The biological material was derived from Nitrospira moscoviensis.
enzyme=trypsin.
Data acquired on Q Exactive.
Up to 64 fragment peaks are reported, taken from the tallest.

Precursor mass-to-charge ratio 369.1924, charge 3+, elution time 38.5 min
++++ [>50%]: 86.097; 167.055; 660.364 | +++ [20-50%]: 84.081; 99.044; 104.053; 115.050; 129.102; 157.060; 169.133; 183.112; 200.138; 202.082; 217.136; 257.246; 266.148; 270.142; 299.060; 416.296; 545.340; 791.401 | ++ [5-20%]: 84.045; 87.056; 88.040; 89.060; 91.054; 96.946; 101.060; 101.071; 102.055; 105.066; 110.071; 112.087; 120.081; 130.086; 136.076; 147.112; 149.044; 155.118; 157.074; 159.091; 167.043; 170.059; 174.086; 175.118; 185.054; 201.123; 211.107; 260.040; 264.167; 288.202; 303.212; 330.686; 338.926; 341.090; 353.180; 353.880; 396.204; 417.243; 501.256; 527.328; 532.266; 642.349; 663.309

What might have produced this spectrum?
- SNLMDELRK (very strong, 99%)

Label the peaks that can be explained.
84.05 imm(E-H2O)
84.08 imm(K-NH3)
86.10 imm(L/I)
87.06 imm(N)
88.04 imm(D)
102.06 imm(E)
104.05 imm(M)
112.09 imm(R-NH3)
129.10 y1-H2O
130.09 y1-NH3
147.11 y1
174.09 a2
185.05 b2-NH3
200.14 y3-NH3 2+
202.08 b2
264.17 y4-H2O 2+
303.21 y2
330.69 y5 2+
396.20 y6 2+
416.30 y3
501.26 y8-NH3 2+
527.33 y4-H2O
545.34 y4
642.35 y5-H2O
660.36 y5
791.40 y6

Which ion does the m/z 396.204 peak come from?
Ion: y6 2+. m/z: 396.204. Corresponds to the last 6 residues (MDELRK), charge 2+.

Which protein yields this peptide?
Signal recognition particle receptor FtsY (ftsY, A0A0K2GIP2), residues 202 to 210.

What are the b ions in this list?
b2.

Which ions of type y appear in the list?
y1, y2, y3, y4, y5 and y6.